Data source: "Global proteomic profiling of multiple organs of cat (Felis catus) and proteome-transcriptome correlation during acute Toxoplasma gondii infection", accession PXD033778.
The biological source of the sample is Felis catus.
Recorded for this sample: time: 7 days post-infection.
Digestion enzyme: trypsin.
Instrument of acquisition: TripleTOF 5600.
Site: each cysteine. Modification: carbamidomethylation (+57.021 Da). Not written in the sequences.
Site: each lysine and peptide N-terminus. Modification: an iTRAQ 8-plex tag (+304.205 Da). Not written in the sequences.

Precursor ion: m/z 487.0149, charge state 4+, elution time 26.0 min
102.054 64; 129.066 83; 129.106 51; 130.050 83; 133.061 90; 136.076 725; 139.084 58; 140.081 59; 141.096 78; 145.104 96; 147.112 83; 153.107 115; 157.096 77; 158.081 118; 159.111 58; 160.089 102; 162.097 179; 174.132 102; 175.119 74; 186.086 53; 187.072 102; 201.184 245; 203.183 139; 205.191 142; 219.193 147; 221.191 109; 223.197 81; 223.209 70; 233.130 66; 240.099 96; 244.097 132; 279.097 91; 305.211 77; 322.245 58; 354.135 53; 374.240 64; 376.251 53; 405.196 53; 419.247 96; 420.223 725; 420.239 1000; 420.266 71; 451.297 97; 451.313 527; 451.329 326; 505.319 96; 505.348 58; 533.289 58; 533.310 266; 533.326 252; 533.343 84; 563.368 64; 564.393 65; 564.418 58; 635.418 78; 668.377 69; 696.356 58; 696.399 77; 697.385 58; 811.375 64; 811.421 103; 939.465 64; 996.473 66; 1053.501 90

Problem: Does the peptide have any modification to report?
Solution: No, nothing to report.

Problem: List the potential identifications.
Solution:
* DIYDQGGEQAIK (confidence 99%)

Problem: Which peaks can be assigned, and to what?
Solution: 102.054 is imm(E), 136.076 is imm(Y), 305.211 is tag ion, 420.239 is b1+, 451.313 is y1+, 505.319 is a2+, 533.326 is b2+, 564.393 is y2+, 696.399 is b3+, 811.421 is b4+, 939.465 is b5+, 1053.501 is b7+

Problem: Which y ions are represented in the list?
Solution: y1 and y2.

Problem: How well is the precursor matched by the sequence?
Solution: Theoretical m/z = 487.0176, thus error = -5.6 ppm.

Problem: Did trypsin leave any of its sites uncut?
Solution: Missed sites: 0.